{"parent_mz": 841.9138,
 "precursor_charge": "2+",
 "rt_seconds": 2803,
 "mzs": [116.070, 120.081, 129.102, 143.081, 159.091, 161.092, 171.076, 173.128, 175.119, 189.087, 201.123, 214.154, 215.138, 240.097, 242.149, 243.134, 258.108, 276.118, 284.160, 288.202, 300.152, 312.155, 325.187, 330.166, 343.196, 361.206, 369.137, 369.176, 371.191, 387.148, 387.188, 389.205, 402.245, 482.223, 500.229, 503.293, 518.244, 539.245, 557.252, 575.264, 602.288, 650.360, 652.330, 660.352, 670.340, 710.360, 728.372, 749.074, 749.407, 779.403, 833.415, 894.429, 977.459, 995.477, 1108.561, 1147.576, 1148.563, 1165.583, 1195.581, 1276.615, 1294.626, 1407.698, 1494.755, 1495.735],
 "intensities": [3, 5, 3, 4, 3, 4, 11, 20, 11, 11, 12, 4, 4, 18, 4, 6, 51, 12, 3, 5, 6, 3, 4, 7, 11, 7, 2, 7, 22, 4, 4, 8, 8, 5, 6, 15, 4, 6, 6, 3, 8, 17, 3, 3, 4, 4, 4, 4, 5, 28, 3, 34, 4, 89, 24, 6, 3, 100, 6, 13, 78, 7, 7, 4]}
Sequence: STSIEGLTDEFTNLR
Assignment confidence: near certain
Modifications: none
Chemical formula: C71H115N19O28
Calculated monoisotopic mass: 1681.8159 Da
Precursor error: -1.7 ppm
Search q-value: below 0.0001
Protein: Acidic leucine-rich nuclear phosphoprotein 32 family member A (NEZAVI_LOCUS15345, A0A9P0HT45)
Residues: 27-41
Measured neutral mass: 1681.813 Da
Residues whose order the peaks leave open: S1-T2
What each peak is: y1 +R at 175.12, y2 +L at 288.20, y3 +N at 402.25, y4 +T at 503.29, y5 +F at 650.36, y6 +E at 779.40, y7 +D at 894.43, y8 +T at 995.48, y9 +L at 1108.56, y10 +G at 1165.58, y11 +E at 1294.63, y12 +I at 1407.70, b2 +ST at 189.09, b3 +S at 276.12, b4 +I at 389.21, b5 +E at 518.24, b6 +G at 575.26, y8-H2O at 977.46, y10-H2O at 1147.58, y10-NH3 at 1148.56, y11-H2O at 1276.62, b2-H2O at 171.08, b3-H2O at 258.11, b4-H2O at 371.19, b5-H2O at 500.23, b6-H2O at 557.25, b7-H2O at 670.34, a2 at 161.09, a4 at 361.21, internal-SI-CO at 173.13, internal-SI at 201.12, internal-LT at 215.14, internal-IE at 243.13, internal-IEG at 300.15, internal-SIE-H2O at 312.16, internal-SIE at 330.17, internal-SIEG at 387.19, imm. F at 120.08

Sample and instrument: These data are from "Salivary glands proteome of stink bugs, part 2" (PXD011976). Taxon: Nezara viridula. Conditions of this sample: material: salivary glands; sex and stage: mature female; extract: soluble protein extract, trypsin digest. The digest was prepared with trypsin. Which instrument? Q Exactive Plus.